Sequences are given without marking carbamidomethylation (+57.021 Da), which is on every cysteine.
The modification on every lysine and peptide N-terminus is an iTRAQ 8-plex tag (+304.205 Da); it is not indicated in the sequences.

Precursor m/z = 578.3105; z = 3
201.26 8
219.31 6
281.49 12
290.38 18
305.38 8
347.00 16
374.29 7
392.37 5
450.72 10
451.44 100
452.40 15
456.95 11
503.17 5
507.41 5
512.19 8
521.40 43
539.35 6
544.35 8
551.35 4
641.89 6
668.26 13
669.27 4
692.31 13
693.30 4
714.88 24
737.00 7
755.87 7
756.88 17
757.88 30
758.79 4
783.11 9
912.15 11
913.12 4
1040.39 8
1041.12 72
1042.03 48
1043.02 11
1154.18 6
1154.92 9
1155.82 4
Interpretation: SFEDEEIQK, probability 99%
Formula: C62[13C]14H121N17[15N]2O26
Theoretical neutral mass: 1731.9141 Da
Precursor mass error: -2.5 ppm
Explained intensity: 66%
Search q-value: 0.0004
Measured neutral mass: 1731.910 Da
Stretches of unproven order: S1-F2
Peak assignments: 451.44 (y1), 1041.12 (b6), 1042.03 (b6 isotope), 521.40 (b6(2+)), 290.38 (y2(2+)), 347.00 (y3(2+)), 452.40 (y1 isotope), 692.31 (y3), 668.26 (b3), 912.15 (b5), 456.95 (b5(2+)), 783.11 (b4), 512.19 (b6-18(2+)), 641.89 (b8(2+)), 539.35 (b2), 913.12 (b5 isotope), 669.27 (b3 isotope), 693.30 (y3 isotope)

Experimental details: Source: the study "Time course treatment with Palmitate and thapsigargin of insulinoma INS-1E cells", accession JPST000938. The sample was sourced from Rattus rattus. Sample details: material: INS-1E insulinoma cells; strain: INS-1E. The peptides result from digestion with trypsin. The mass spectrometer used was LTQ Orbitrap Velos, with CID as the fragmentation method. Expect fragment mass errors of up to 0.5 m/z.